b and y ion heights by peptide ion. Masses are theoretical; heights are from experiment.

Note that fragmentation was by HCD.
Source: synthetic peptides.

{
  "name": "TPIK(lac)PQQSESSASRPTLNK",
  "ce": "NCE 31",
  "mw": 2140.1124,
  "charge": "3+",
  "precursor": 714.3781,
  "ions": [[147.113,15,"y1"],[199.108,14,"b2"],[256.658,1,"b4²⁺"],[261.156,10,"y2"],[312.192,16,"b3"],[364.724,1,"y6²⁺"],[369.213,7,"b6²⁺"],[374.240,4,"y3"],[433.243,3,"b7²⁺"],[443.759,1,"y8²⁺"],[487.275,2,"y9²⁺"],[512.308,30,"b4"],[530.791,3,"y10²⁺"],[572.340,6,"y5"],[584.796,1,"b10²⁺"],[595.312,1,"y11²⁺"],[609.361,1,"b5"],[638.828,2,"y12²⁺"],[702.857,8,"y13²⁺"],[728.441,1,"y6"],[766.887,7,"y14²⁺"],[815.413,100,"y15²⁺"],[815.473,4,"y7"],[865.478,3,"b7"],[886.510,5,"y8"],[915.471,17,"y16²⁺"],[940.989,2,"b17²⁺"],[952.510,3,"b8"],[972.013,2,"y17²⁺"],[973.543,10,"y9"],[1060.575,15,"y10"],[1081.552,1,"b9"],[1168.584,2,"b10"],[1189.617,4,"y11"],[1276.649,11,"y12"],[1404.708,7,"y13"],[1629.819,1,"y15"]]
}

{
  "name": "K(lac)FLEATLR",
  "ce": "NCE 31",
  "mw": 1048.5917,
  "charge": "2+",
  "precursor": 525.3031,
  "ions": [[175.119,14,"y1"],[288.203,1,"y2"],[348.192,21,"b2"],[389.251,8,"y3"],[425.245,1,"y7²⁺"],[438.247,1,"b7²⁺"],[460.288,27,"y4"],[461.276,17,"b3"],[589.330,32,"y5"],[661.356,1,"b5"],[702.414,100,"y6"],[762.403,1,"b6"],[849.483,33,"y7"]]
}

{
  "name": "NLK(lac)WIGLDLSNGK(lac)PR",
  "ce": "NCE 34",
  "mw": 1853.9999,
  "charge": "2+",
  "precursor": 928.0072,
  "ions": [[175.119,6,"y1"],[228.134,8,"b2"],[272.172,15,"y2"],[428.250,76,"b3"],[472.288,3,"y3"],[529.309,5,"y4"],[614.330,13,"b4"],[643.352,6,"y5"],[727.414,3,"b5"],[730.384,10,"y6"],[784.435,3,"b6"],[843.468,31,"y7"],[958.495,25,"y8"],[1071.579,10,"y9"],[1128.601,100,"y10"],[1241.685,58,"y11"],[1427.764,56,"y12"],[1627.880,7,"y13"]]
}